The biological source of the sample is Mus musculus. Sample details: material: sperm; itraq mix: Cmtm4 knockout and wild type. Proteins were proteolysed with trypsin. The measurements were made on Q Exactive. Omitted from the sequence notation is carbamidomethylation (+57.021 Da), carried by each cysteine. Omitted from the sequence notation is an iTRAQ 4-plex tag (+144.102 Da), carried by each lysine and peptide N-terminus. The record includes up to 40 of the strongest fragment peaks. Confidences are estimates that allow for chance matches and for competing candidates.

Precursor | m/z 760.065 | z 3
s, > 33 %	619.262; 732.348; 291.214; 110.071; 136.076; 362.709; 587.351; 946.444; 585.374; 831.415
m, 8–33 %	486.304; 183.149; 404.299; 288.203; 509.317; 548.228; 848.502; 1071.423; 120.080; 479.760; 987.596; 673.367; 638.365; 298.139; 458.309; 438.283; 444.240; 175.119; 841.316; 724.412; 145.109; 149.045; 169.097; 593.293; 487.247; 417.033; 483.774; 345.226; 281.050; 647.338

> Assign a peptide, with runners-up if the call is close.
TVLEHYALEDDPLEAFK, probability 99%

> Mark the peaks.
291.214	y1
438.283	y2
509.317	y3
638.365	y4
848.502	y6
345.226	b2
458.309	b3
587.351	b4
724.412	b5
362.709	b5^2+
444.240	b6^2+
479.760	b7^2+
110.071	immonium H
120.080	immonium F
136.076	immonium Y
145.109	cleaved tag

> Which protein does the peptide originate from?
Mitochondrial import inner membrane translocase subunit TIM50 (Timm50, Q9D880), residues 296 to 312.

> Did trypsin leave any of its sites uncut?
The peptide contains none.

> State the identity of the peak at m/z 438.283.
Peak at m/z 438.283, assigned y2: the last 2 residues (FK), charge 1+.

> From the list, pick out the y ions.
y1, y2, y3, y4 and y6.